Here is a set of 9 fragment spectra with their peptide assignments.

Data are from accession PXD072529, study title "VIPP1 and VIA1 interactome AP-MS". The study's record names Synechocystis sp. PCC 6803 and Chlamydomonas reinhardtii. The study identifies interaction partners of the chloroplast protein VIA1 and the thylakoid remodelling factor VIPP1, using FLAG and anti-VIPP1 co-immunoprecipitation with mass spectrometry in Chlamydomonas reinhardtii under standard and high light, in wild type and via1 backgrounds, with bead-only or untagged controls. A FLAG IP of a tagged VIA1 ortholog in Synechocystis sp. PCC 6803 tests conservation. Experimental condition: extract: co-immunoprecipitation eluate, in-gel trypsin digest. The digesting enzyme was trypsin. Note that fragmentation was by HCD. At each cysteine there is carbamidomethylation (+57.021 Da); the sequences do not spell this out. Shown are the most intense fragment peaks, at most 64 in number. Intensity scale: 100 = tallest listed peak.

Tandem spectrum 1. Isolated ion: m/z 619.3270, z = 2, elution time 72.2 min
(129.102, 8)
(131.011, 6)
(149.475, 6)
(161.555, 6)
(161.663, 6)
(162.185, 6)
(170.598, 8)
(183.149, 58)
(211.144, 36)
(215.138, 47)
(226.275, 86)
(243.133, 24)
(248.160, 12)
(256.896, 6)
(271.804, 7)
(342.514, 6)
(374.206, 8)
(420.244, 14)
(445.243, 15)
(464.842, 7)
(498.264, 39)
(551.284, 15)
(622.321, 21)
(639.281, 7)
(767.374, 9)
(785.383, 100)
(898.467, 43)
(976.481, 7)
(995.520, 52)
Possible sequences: {"LEPLYAMTATK": 0.99}
Mass error: -2.4 ppm; Bonds covered: 7 of 10; Observed mass: 1236.639 Da
Assignments:
(129.102, 8) y(1)-H2O
(131.011, 6) ?
(149.475, 6) ?
(161.555, 6) ?
(161.663, 6) ?
(162.185, 6) ?
(170.598, 8) ?
(183.149, 58) PL-CO internal
(211.144, 36) PL internal
(215.138, 47) a(2)
(226.275, 86) ?
(243.133, 24) b(2)
(248.160, 12) y(2)
(256.896, 6) ?
(271.804, 7) ?
(342.514, 6) ?
(374.206, 8) PLY internal
(420.244, 14) y(4)
(445.243, 15) PLYA internal
(464.842, 7) ?
(498.264, 39) y(9)(2+)
(551.284, 15) y(5)
(622.321, 21) y(6)
(639.281, 7) ?
(767.374, 9) y(7)-H2O
(785.383, 100) y(7)
(898.467, 43) y(8)
(976.481, 7) ?
(995.520, 52) y(9)

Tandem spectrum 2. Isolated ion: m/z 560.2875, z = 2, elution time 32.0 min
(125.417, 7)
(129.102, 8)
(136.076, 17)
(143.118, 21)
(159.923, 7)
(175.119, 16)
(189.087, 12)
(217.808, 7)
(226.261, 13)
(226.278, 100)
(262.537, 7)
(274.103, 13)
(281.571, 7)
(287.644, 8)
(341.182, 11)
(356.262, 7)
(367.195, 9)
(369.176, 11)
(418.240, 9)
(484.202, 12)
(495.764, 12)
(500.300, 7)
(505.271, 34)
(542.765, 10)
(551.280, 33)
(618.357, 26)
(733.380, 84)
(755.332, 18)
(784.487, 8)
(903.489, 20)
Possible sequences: {"ESGIDLSKDR": 0.99}
Mass error: +3.3 ppm; Bonds covered: 8 of 9; Observed mass: 1118.560 Da
Assignments:
(125.417, 7) ?
(129.102, 8) ?
(136.076, 17) ?
(143.118, 21) ?
(159.923, 7) ?
(175.119, 16) y(1)
(189.087, 12) a(2)
(217.808, 7) ?
(226.261, 13) ?
(226.278, 100) ?
(262.537, 7) ?
(274.103, 13) b(3)
(281.571, 7) ?
(287.644, 8) ?
(341.182, 11) ?
(356.262, 7) ?
(367.195, 9) y(6)(2+)
(369.176, 11) b(4)-H2O
(418.240, 9) y(3)
(484.202, 12) b(5)-H2O
(495.764, 12) y(9)(2+)
(500.300, 7) ?
(505.271, 34) y(4)
(542.765, 10) ?
(551.280, 33) prec-H2O(2+)
(618.357, 26) y(5)
(733.380, 84) y(6)
(755.332, 18) ?
(784.487, 8) ?
(903.489, 20) y(8)

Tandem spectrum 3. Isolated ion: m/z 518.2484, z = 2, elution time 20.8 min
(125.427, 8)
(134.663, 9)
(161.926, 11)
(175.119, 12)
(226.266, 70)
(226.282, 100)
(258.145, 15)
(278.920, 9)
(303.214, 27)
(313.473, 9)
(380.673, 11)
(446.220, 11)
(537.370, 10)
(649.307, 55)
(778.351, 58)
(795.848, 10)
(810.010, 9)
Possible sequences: {"SGLEACDKR": 0.99}
Mass error: +0.7 ppm; Bonds covered: 5 of 8; Observed mass: 1034.482 Da
Assignments:
(125.427, 8) ?
(134.663, 9) ?
(161.926, 11) ?
(175.119, 12) y(1)
(226.266, 70) ?
(226.282, 100) ?
(258.145, 15) b(3)
(278.920, 9) ?
(303.214, 27) y(2)
(313.473, 9) ?
(380.673, 11) y(6)-H2O(2+)
(446.220, 11) y(7)(2+)
(537.370, 10) ?
(649.307, 55) y(5)
(778.351, 58) y(6)
(795.848, 10) ?
(810.010, 9) ?

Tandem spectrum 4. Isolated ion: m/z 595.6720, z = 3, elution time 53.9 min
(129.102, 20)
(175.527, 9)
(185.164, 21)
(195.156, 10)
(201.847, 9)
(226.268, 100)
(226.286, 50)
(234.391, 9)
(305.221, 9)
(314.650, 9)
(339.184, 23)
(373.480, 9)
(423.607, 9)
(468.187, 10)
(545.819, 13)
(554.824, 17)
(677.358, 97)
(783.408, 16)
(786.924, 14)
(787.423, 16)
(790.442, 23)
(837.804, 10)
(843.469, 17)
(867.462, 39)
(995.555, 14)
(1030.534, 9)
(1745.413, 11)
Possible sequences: {"VLTRPNADKLPEIYR": 0.90}
Mass error: -0.2 ppm; Bonds covered: 5 of 14; Observed mass: 1783.994 Da
Assignments:
(129.102, 20) ?
(175.527, 9) ?
(185.164, 21) a(2)
(195.156, 10) ?
(201.847, 9) ?
(226.268, 100) ?
(226.286, 50) ?
(234.391, 9) ?
(305.221, 9) ?
(314.650, 9) ?
(339.184, 23) y(5)(2+)
(373.480, 9) ?
(423.607, 9) ?
(468.187, 10) ?
(545.819, 13) b(10)-H2O(2+)
(554.824, 17) b(10)(2+)
(677.358, 97) y(5)
(783.408, 16) ?
(786.924, 14) y(13)(2+)
(787.423, 16) y(13)(2+) M+1
(790.442, 23) y(6)
(837.804, 10) ?
(843.469, 17) y(14)(2+)
(867.462, 39) b(8)
(995.555, 14) b(9)
(1030.534, 9) ?
(1745.413, 11) ?

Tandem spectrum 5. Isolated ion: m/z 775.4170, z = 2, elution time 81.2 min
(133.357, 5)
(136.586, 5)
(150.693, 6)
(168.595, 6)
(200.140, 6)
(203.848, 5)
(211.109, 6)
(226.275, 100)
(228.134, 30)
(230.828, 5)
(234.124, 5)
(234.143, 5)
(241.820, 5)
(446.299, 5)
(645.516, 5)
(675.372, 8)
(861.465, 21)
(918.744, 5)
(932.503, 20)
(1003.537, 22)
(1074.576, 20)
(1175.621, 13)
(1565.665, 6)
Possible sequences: {"LNFTAAASVNDVISK": 0.99}
Mass error: +3.0 ppm; Bonds covered: 9 of 14; Observed mass: 1548.819 Da
Assignments:
(133.357, 5) ?
(136.586, 5) ?
(150.693, 6) ?
(168.595, 6) ?
(200.140, 6) a(2)
(203.848, 5) ?
(211.109, 6) b(2)-NH3
(226.275, 100) ?
(228.134, 30) b(2)
(230.828, 5) ?
(234.124, 5) ?
(234.143, 5) y(2)
(241.820, 5) ?
(446.299, 5) y(4)
(645.516, 5) ?
(675.372, 8) y(6)
(861.465, 21) y(8)
(918.744, 5) ?
(932.503, 20) y(9)
(1003.537, 22) y(10)
(1074.576, 20) y(11)
(1175.621, 13) y(12)
(1565.665, 6) ?

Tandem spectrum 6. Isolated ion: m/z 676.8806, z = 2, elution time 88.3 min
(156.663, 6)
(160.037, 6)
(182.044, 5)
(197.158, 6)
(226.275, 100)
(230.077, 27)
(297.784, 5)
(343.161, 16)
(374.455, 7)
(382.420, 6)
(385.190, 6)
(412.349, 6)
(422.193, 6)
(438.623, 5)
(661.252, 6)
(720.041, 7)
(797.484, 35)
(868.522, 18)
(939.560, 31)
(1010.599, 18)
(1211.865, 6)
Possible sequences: {"DNLAAAPAELVLR": 0.90}
Mass error: +0.5 ppm; Bonds covered: 5 of 12; Observed mass: 1351.747 Da
Assignments:
(156.663, 6) ?
(160.037, 6) ?
(182.044, 5) ?
(197.158, 6) ?
(226.275, 100) ?
(230.077, 27) b(2)
(297.784, 5) ?
(343.161, 16) b(3)
(374.455, 7) ?
(382.420, 6) ?
(385.190, 6) ?
(412.349, 6) ?
(422.193, 6) ?
(438.623, 5) ?
(661.252, 6) ?
(720.041, 7) ?
(797.484, 35) y(7)
(868.522, 18) y(8)
(939.560, 31) y(9)
(1010.599, 18) y(10)
(1211.865, 6) ?

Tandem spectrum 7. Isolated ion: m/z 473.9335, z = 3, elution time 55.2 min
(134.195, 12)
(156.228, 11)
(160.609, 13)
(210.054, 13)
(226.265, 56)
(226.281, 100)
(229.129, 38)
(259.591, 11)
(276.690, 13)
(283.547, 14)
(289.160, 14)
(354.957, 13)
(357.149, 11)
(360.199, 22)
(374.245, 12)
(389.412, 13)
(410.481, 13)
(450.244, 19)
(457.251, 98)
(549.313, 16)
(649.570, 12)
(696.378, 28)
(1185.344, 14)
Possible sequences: {"AAAHVVFPAVPAGGR": 0.90}
Mass error: +0.3 ppm; Bonds covered: 6 of 14; Observed mass: 1418.779 Da
Assignments:
(134.195, 12) ?
(156.228, 11) ?
(160.609, 13) ?
(210.054, 13) ?
(226.265, 56) ?
(226.281, 100) ?
(229.129, 38) y(5)(2+)
(259.591, 11) ?
(276.690, 13) ?
(283.547, 14) ?
(289.160, 14) y(3)
(354.957, 13) ?
(357.149, 11) ?
(360.199, 22) y(4)
(374.245, 12) ?
(389.412, 13) ?
(410.481, 13) ?
(450.244, 19) b(5)
(457.251, 98) y(5)
(549.313, 16) b(6)
(649.570, 12) ?
(696.378, 28) b(7)
(1185.344, 14) ?

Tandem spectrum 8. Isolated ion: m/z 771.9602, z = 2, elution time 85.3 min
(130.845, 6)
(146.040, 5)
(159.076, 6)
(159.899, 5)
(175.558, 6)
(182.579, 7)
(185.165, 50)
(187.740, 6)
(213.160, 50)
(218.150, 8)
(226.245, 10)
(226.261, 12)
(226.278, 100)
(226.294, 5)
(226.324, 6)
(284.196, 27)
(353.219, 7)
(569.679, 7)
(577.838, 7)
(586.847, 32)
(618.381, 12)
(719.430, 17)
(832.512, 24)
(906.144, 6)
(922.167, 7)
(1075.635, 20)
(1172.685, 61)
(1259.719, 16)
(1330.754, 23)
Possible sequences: {"LVASPGSVLTSSLIAK": 0.99}
Mass error: +1.9 ppm; Bonds covered: 8 of 15; Observed mass: 1541.906 Da
Assignments:
(130.845, 6) ?
(146.040, 5) ?
(159.076, 6) AS internal
(159.899, 5) ?
(175.558, 6) ?
(182.579, 7) ?
(185.165, 50) a(2)
(187.740, 6) ?
(213.160, 50) b(2)
(218.150, 8) y(2)
(226.245, 10) ?
(226.261, 12) ?
(226.278, 100) ?
(226.294, 5) ?
(226.324, 6) ?
(284.196, 27) b(3)
(353.219, 7) b(4)-H2O
(569.679, 7) ?
(577.838, 7) y(12)-H2O(2+)
(586.847, 32) y(12)(2+)
(618.381, 12) y(6)
(719.430, 17) y(7)
(832.512, 24) y(8)
(906.144, 6) ?
(922.167, 7) ?
(1075.635, 20) y(11)
(1172.685, 61) y(12)
(1259.719, 16) y(13)
(1330.754, 23) y(14)

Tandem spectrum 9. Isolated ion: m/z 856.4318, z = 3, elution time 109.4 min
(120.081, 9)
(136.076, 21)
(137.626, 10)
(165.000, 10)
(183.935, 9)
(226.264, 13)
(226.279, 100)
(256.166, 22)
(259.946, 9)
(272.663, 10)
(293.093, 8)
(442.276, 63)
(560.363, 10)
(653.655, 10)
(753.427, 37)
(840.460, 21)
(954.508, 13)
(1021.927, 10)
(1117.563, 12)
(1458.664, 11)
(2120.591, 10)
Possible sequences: {"AAILYDAIAESQGFYNSPVDPAVR": 0.90}
Mass error: +1.2 ppm; Bonds covered: 6 of 23; Observed mass: 2566.274 Da
Assignments:
(120.081, 9) imm(F)
(136.076, 21) imm(Y)
(137.626, 10) ?
(165.000, 10) ?
(183.935, 9) ?
(226.264, 13) ?
(226.279, 100) ?
(256.166, 22) b(3)
(259.946, 9) ?
(272.663, 10) ?
(293.093, 8) ?
(442.276, 63) y(4)
(560.363, 10) ?
(653.655, 10) ?
(753.427, 37) y(7)
(840.460, 21) y(8)
(954.508, 13) y(9)
(1021.927, 10) ?
(1117.563, 12) y(10)
(1458.664, 11) ?
(2120.591, 10) ?